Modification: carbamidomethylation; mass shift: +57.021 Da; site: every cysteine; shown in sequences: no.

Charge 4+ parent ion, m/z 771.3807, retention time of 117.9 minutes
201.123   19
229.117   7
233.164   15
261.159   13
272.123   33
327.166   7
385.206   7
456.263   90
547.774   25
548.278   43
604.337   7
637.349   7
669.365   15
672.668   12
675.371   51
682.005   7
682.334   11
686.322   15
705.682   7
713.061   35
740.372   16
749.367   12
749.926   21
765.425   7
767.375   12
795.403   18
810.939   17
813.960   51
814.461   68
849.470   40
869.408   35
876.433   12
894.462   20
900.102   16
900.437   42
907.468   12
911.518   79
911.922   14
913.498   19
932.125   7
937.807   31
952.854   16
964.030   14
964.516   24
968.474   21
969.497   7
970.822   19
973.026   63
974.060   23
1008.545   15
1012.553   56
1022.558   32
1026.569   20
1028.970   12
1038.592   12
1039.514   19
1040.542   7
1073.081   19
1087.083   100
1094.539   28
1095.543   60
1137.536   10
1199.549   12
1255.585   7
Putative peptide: (carb)-EVLAGRPLFPHVLCHNCAVEFNFGQK (90%)
Chemical formula: C138H208N40O37S2
Error: -4.2 ppm
Bond coverage: 12 of 25
From protein: Heterogeneous nuclear ribonucleoprotein U (HNRNPU, Q00839)
Residues: 437-462
Species: Homo sapiens
Measured neutral mass: 3081.494 Da
Ion assignments:
mz,ion
272.123,b2
385.206,b3
669.365,b6
682.005,b17^3+
682.334,b17^3+ 13C
686.322,y17^3+
705.682,b18^3+
740.372,y6
869.408,y7
876.433,y22^3+
900.102,y23^3+
900.437,y23^3+ 13C
911.922,y15^2+
937.807,y24^3+
968.474,y8
970.822,y25^3+
1008.545,b9-18
1026.569,b9
1028.970,y17^2+
1039.514,y9
1199.549,y10

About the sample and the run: Sample: Homo sapiens. The sample: material: cell lysate tryptic digest; method: 1D RP UHPLC-MS/MS, 180 min gradient. Proteins were subjected to digestion with trypsin. Ions fragmented via HCD.